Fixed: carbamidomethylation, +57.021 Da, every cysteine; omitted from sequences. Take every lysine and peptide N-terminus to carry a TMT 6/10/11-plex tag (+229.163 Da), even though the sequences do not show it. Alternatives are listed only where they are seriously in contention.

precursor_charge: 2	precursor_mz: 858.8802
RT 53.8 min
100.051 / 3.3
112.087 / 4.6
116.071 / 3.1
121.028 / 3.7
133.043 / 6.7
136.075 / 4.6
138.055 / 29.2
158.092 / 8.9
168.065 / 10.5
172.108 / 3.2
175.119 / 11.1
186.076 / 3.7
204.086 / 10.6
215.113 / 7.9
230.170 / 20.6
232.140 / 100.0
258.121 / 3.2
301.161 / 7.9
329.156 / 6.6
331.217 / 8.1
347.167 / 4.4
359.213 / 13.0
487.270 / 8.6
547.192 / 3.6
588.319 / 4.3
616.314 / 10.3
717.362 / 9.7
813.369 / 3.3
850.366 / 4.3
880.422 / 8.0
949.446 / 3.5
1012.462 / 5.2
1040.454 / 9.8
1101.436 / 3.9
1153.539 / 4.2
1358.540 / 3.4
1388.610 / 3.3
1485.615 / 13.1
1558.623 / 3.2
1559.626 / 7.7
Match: EQETYCICGN[+0.9840]GR
Probability: 99%
Other candidates: none in contention
Monoisotopic mass: 1715.7446 Da | Mass error: +0.7 ppm | Cleavages seen: 10 of 11 | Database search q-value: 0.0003 | Observed mass: 1715.746 Da | Order not shown by the fragments: C8-G9
Labelled peaks: y1 = 175.119, y2 = 232.140, y3 = 347.167, y9 = 1101.436, y11 = 1358.540, b1 = 359.213, b2 = 487.270, b3 = 616.314, b4 = 717.362, b5 = 880.422, b6 = 1040.454, b7 = 1153.539, b10 = 1485.615, y1-NH3 = 158.092, y2-NH3 = 215.113, y3-H2O = 329.156, y5-NH3 = 547.192, a1 = 331.217, a3 = 588.319, a6 = 1012.462, parent-NH3(2+) = 850.366, immonium R-NH3 = 112.087, immonium C(cam) = 133.043, immonium Y = 136.075, whole tag = 230.170

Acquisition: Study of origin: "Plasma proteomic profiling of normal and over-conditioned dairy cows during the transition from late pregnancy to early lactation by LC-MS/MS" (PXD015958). Material from Bos taurus was analysed. The sample: strain: Holstein; material: blood plasma. Digestion was done with trypsin. Measured on Q Exactive Plus.